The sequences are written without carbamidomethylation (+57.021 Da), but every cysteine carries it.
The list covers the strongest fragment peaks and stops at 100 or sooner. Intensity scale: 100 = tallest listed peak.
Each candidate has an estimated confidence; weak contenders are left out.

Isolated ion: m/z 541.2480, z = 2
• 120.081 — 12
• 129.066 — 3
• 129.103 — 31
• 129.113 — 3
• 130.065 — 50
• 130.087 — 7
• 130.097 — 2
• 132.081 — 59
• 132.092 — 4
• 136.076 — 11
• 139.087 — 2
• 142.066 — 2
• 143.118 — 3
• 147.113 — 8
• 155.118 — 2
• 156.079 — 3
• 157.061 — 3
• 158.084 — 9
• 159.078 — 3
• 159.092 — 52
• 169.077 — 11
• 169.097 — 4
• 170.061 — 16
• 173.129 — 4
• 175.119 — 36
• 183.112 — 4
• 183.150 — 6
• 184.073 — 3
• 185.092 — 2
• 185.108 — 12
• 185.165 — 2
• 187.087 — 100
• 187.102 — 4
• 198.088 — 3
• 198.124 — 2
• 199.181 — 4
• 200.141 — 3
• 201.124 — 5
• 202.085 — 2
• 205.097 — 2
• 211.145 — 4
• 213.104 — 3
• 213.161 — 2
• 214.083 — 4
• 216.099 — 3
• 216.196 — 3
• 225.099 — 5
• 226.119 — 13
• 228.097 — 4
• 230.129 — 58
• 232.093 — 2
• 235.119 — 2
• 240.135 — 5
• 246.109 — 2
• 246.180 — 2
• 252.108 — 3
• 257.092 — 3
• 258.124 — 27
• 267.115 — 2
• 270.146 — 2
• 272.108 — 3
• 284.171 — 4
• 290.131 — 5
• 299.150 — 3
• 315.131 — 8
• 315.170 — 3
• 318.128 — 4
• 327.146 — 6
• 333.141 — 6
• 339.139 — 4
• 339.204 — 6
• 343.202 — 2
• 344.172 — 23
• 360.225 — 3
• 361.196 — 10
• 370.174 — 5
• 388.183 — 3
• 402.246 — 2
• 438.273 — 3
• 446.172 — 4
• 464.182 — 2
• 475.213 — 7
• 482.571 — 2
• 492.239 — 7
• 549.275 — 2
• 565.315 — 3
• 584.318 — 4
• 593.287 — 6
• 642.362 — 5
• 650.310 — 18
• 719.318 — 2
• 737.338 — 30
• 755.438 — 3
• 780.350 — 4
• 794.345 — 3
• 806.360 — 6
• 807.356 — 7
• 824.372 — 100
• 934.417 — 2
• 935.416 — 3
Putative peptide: AWSSGTMWR
Match confidence: 99%
PTMs: none
Molecular formula: C48H68N14O13S
Theoretical neutral mass: 1080.4811 Da
Backbone bonds with an ion: 7 of 8
From protein: hydrogenase (acceptor) (hybC, B4F2X0)
Organism: Proteus mirabilis
Stretches of unproven order: A1-W2
Matched peaks: 175.119 (y1 +R), 361.196 (y2 +W), 492.239 (y3 +M), 593.287 (y4 +T), 650.310 (y5 +G), 737.338 (y6 +S), 824.372 (y7 +S), 258.124 (b2 +AW), 344.172 (y2-NH3), 475.213 (y3-NH3), 806.360 (y7-H2O), 327.146 (b3-H2O), 230.129 (a2), 159.078 (int GT), 214.083 (int SSG-H2O), 228.097 (int SGT-H2O), 232.093 (int SSG), 246.109 (int SGT), 290.131 (int MW-CO), 318.128 (int MW), 333.141 (int SSGT), 129.113 (immonium R), 159.092 (immonium W)

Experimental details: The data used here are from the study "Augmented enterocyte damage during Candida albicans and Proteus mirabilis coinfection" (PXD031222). Species in the dataset: Candida albicans and Proteus mirabilis HI4320. The sample: strain: HI4320; medium: KBM cell culture medium; treatment: none (unconditioned medium); time: 5 h. Enzymatic digestion was performed using trypsin. Acquisition was done on Q Exactive HF.